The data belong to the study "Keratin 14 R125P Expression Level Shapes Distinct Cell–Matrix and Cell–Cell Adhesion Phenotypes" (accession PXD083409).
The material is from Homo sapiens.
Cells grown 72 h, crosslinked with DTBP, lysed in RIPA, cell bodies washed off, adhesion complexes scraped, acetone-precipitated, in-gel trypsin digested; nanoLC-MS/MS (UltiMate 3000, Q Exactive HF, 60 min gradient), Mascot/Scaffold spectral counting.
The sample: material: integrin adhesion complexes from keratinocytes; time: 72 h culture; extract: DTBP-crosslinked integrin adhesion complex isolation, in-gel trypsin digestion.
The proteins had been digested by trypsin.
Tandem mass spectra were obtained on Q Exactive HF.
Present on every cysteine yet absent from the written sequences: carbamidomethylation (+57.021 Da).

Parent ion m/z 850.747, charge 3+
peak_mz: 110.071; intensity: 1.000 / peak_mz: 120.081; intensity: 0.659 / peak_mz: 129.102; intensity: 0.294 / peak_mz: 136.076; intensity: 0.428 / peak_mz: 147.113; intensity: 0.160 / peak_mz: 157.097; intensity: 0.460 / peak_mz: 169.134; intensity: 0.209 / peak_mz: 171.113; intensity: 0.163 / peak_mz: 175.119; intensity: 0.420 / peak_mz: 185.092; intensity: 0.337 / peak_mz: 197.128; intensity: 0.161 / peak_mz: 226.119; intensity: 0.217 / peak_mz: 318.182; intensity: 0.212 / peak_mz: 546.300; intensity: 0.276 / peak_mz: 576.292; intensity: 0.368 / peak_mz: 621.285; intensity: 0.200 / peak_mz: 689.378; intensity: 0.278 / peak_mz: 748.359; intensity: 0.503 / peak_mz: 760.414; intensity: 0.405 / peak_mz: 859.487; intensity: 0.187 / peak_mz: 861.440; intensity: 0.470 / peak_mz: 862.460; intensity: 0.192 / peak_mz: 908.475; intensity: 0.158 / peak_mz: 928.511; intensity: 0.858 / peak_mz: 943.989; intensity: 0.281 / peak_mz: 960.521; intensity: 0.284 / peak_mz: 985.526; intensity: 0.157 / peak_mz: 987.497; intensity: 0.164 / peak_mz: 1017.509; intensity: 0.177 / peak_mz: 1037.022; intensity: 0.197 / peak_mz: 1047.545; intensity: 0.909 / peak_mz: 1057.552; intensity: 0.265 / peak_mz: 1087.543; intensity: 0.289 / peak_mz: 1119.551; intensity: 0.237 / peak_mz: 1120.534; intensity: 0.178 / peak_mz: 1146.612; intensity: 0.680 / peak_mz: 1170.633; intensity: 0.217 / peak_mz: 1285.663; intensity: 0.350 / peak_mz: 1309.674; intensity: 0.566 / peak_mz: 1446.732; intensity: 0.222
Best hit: SPQTYM[+15.9949]D[-18.0106]GLLHYVSVISDNSGLR [75%]; or SPQT[-18.0106]YM[+15.9949]DGLLHYVSVISDNSGLR [10%]; or other [15%]
Positional isomers that this scan does not fully resolve.
Source protein: Laminin subunit alpha-3 (LAMA3, Q16787) | Species: Homo sapiens
What each peak is under the best match: H immonium 110.07 | Y immonium 136.08 | a2 157.10 | int GL 171.11 | y1 175.12 | b2 185.09 | int PQ 226.12 | y5 546.30 | b11++ 621.29 | y7 748.36 | y8 861.44 | y18++ 987.50 | y10 1047.55 | y20-CH4SO++ 1087.54 | y20++ 1119.55 | y11 1146.61 | y12 1309.67 | y13 1446.73